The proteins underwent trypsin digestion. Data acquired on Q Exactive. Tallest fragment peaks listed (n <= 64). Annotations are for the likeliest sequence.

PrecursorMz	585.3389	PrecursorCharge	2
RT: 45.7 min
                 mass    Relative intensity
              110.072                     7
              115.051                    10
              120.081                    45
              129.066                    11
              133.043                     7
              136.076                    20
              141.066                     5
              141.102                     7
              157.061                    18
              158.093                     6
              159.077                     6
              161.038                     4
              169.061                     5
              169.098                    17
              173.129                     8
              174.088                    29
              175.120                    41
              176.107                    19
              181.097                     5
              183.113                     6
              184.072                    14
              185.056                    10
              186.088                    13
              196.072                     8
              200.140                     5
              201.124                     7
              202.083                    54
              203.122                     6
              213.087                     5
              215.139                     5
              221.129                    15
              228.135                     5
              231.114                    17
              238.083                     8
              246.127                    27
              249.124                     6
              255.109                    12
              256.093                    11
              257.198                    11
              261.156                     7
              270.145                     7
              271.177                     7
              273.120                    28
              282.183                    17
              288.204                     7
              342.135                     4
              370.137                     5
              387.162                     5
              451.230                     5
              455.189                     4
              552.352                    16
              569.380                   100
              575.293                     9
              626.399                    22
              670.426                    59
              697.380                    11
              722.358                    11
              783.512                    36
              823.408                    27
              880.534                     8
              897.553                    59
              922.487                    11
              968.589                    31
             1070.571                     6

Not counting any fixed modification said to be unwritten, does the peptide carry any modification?
No reportable modification.

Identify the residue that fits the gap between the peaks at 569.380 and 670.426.
Peak-to-peak difference 101.046; matches threonine (T), residue mass 101.048.

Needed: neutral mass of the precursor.
Computed: 1168.663 Da. Method: (m/z − 1.00728) × 2.

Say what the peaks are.
141.07 SA-H2O internal, 141.10 PA-CO internal, 158.09 y1-NH3, 159.08 SA internal, 169.10 PA internal, 174.09 a2, 175.12 y1, 184.07 b2-H2O, 185.06 b2-NH3, 186.09 AN internal, 200.14 NL-CO internal, 202.08 b2, 215.14 LT internal, 228.14 NL internal, 255.11 b3-H2O, 256.09 b3-NH3, 270.15 TPA internal, 271.18 y2-NH3, 273.12 b3, 282.18 PAI internal, 288.20 y2, 370.14 b4-NH3, 387.16 b4, 552.35 y5-NH3, 569.38 y5, 670.43 y6, 783.51 y7, 880.53 y8-NH3, 897.55 y8, 968.59 y9

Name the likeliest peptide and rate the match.
NSANLTPAILR
Probability: 0.99

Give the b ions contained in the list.
b2, b3 and b4.

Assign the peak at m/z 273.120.
What appears at m/z 273.120 is b3, namely the first 3 residues (NSA), charge 1+.